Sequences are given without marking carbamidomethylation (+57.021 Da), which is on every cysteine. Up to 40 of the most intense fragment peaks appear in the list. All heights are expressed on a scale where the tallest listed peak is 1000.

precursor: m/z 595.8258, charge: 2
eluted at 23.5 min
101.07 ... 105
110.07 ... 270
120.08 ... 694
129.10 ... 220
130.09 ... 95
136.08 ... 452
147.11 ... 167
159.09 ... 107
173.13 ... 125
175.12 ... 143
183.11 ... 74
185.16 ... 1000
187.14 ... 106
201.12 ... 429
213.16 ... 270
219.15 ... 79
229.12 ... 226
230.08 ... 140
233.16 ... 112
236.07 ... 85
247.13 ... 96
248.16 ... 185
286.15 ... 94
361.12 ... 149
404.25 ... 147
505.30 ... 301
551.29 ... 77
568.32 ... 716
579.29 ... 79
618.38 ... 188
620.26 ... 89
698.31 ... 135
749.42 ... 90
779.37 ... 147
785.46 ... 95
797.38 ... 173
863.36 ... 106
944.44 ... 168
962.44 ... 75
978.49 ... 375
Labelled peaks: y1 +K (147.11) | y2 +T (248.16) | y4 +GV (404.25) | y5 +T (505.30) | y6 +I (618.38) | y7 +M (749.42) | y9 +DN (978.49) | b2 +LV (213.16) | y1-H2O (129.10) | y1-NH3 (130.09) | a2 (185.16) | int DNM (361.12)
Best candidate: LVDNMITGVTK
Probability: 0.99
Modified residues: none
Theoretical neutral mass: 1189.6377 Da
Precursor error: -0.5 ppm
Intensity explained: 38%
Backbone bonds with an ion: 7 of 10
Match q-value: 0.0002
Measured neutral mass: 1189.637 Da
Specificity: one end was not made by the enzyme
Order not fixed by the main ion series: L1-V2, D3-N4, G8-V9

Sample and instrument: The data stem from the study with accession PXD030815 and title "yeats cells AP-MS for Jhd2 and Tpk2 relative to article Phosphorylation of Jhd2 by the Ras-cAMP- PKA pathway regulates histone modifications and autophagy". This one is from Saccharomyces cerevisiae. Conditions of this sample: material: affinity-purified protein complexes from cell lysate; medium: YPD rich medium; time: grown to OD600 1.0; extract: anti-FLAG or IgG bead affinity purification, on-bead trypsin digest. Digestion was done with trypsin. Acquisition details: instrument Q Exactive HF, fragmentation HCD.